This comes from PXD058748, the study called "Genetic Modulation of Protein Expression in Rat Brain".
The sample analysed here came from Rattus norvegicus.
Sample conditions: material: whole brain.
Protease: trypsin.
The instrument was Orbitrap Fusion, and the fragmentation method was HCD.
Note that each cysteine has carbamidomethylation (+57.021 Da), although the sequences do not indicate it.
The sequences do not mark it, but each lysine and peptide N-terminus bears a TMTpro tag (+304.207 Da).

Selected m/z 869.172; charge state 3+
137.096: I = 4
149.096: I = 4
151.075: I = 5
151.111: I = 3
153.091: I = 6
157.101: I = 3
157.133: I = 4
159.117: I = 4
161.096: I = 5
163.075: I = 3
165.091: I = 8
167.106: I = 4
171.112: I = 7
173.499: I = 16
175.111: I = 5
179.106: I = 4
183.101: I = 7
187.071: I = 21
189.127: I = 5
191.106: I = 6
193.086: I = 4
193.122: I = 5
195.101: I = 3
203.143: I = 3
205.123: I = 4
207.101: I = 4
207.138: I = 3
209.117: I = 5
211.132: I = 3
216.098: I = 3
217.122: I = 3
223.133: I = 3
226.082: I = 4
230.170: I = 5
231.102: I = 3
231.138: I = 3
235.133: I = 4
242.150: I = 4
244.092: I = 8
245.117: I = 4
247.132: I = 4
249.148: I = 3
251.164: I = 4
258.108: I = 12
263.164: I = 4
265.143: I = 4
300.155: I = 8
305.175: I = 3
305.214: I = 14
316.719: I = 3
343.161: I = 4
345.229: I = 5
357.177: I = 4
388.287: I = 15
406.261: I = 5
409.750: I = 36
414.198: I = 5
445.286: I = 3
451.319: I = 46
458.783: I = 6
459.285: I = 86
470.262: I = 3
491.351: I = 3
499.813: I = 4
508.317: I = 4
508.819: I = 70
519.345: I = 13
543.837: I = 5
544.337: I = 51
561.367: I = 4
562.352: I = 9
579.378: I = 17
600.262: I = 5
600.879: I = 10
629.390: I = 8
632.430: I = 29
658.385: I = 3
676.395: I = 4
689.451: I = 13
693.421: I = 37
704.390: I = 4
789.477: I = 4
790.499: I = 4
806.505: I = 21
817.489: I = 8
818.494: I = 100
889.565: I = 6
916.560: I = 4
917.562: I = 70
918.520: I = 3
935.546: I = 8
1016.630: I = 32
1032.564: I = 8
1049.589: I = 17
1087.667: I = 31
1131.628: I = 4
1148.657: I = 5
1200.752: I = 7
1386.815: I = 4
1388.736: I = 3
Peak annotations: y1 +K 451.319; y2 +Q 579.378; y3 +N 693.421; y4 +L 806.505; y5 +E 935.546; y6 +N 1049.589; y7 +V 1148.657; b1 +T 406.261; b2 +L 519.345; b3 +L 632.430; b4 +G 689.451; b5 +E 818.494; b6 +V 917.562; b7 +V 1016.630; b8 +A 1087.667; b9 +L 1200.752; b11 +GE 1386.815; y2-H2O 561.367; y2-NH3 562.352; y3-NH3 676.395; y4-NH3 789.477; y5-NH3 918.520; y6-NH3 1032.564; y7-NH3 1131.628; y10-NH3 1388.736; a2 491.351; a5 790.499; a6 889.565; internal LG 171.112; internal GE 187.071; internal NE-CO 216.098; internal NE-H2O 226.082; internal ALG 242.150; internal NE 244.092; internal GEA 258.108; internal LGE 300.155; internal VNE 343.161; internal NEL 357.177; internal EAVN 414.198; intact tag 305.214
Peptide call: TLLGEVVALGEAVNELNQK
Confidence: confident
Not ruled out: n/a
Mods: only the fixed ones; Molecular formula: C103[13C]14H199N25[15N]4O36; Bond coverage: 17 of 18; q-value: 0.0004; Measured neutral mass: 2604.494 Da; Order taken from the database: G10-E11